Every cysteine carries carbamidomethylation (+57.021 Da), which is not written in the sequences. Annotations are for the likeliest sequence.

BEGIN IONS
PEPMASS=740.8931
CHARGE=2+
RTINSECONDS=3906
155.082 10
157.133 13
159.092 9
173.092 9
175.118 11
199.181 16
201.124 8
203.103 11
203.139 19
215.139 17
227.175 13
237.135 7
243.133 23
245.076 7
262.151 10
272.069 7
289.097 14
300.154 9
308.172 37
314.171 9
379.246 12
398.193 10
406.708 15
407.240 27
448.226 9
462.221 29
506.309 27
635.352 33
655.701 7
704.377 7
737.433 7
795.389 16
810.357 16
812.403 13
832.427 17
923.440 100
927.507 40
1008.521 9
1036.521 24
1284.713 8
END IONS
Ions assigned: IL-28 internal 199.18, y2 203.14, LE-28 internal 215.14, IL internal 227.18, HV internal 237.14, LE internal 243.13, CQ internal 289.10, b3 308.17, y3-18 314.17, a4 379.25, b7^2+ 398.19, b4 407.24, b8^2+ 462.22, b5 506.31, b6 635.35, b7 795.39, b8 923.44, b9 1036.52
Match: IGHVVECQILEAL
Est. probability: 0.99
Calculated monoisotopic mass: 1479.7756 Da
Bond coverage: 8 of 12
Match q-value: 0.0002
Protein's organism: Madurella mycetomatis
Termini: one end was not made by the enzyme
Residues the ladder does not order: I1-H3, L10-E11, A12-L13

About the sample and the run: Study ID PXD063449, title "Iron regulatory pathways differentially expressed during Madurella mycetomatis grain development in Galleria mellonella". The sample was prepared from Madurella mycetomatis. The protease here was trypsin. The spectra come from Q Exactive, and fragmentation was by HCD.